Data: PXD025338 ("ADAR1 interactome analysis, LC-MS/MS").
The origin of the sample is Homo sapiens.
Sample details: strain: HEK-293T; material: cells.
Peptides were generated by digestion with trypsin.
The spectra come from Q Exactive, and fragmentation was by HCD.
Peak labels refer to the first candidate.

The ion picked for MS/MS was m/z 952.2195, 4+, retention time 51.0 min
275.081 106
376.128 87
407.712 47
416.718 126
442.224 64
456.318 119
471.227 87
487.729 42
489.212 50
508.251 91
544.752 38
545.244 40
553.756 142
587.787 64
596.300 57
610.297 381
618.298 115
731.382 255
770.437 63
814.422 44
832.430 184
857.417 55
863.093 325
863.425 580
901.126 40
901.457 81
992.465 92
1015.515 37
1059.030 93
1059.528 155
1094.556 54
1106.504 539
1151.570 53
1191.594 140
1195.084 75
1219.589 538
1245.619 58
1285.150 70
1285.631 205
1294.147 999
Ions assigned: {"275.081": "internal C(cam)N", "376.128": "internal TC(cam)N", "407.712": "b7-H2O++", "416.718": "b7++", "456.318": "y4", "471.227": "b4", "487.729": "b8-H2O++", "489.212": "internal LTC(cam)N", "544.752": "b9-H2O++", "545.244": "b9-NH3++", "553.756": "b9++", "610.297": "b10++", "618.298": "b5", "731.382": "b6", "770.437": "y7", "814.422": "b7-H2O", "832.430": "b7", "863.093": "y24+++", "863.425": "y24+++ isotope", "992.465": "b8", "1015.515": "y18++", "1059.030": "y19++", "1059.528": "y19++ isotope", "1094.556": "y20++", "1106.504": "b9", "1151.570": "y21++", "1191.594": "a10", "1195.084": "y22++", "1219.589": "b10", "1245.619": "y23++", "1285.631": "y24-NH3++", "1294.147": "y24++"}
Candidate sequences: {"RNAEFLTC(cam)NIPTSNASNNMVTTEKVENGQEPVIK": "90%"}
Modifications: carbamidomethylation on C8
Chemical formula: C159H261N47O57S2
Precursor error: +2.0 ppm
Matched intensity: 92%
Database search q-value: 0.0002
Organism: Homo sapiens
Neutral mass: 3804.849 Da
Order not fixed by the main ion series: R1-E4, N17-N27, G28-E30, P31-K34